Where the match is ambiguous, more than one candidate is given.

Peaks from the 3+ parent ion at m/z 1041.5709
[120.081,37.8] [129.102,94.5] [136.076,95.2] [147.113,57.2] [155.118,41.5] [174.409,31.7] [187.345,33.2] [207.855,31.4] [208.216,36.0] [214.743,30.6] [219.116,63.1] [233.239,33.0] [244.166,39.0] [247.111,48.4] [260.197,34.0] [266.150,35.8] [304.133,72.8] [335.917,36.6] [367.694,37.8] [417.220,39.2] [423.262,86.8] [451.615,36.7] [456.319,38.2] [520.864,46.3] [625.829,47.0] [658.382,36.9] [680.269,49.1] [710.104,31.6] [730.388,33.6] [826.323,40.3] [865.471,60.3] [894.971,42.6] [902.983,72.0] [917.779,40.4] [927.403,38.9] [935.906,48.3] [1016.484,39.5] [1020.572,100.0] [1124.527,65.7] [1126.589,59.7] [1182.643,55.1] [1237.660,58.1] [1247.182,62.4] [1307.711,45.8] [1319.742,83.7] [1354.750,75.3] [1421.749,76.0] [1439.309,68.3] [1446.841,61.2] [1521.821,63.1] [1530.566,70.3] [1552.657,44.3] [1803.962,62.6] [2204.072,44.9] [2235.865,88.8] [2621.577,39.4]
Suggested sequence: M[Oxidation]VGITLKLINGYPSVVNAENKNTQVYLK (good, 90%)
Modified residues: oxidation on M1; Chemical formula: C140H232N36O42S; Precursor mass error: +2.0 ppm; Matched intensity: 36%; Precursor neutral mass: 3121.691 Da; Order taken from the database: M1-V2, T5-K7, L8-Y12, P13-V16, A18-K21, N22-V25
Ion assignments:
147.113 y1
260.197 y2
423.262 y3
865.471 y7
1307.711 y11
1421.749 y12
1803.962 y16
1182.643 y21++
247.111 b2
304.133 b3
417.220 b4
1319.742 b12
129.102 y1-H2O
1237.660 y22-H2O++
219.116 a2
456.319 int. ITLK
136.076 immonium Y

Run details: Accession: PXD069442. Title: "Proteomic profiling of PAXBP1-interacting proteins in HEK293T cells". The origin of the sample is Homo sapiens. Sample details: strain: HEK293T; material: cells; extract: in-gel tryptic digest of gel slices. The digest was prepared with trypsin. Data were collected with HCD fragmentation on Orbitrap Fusion.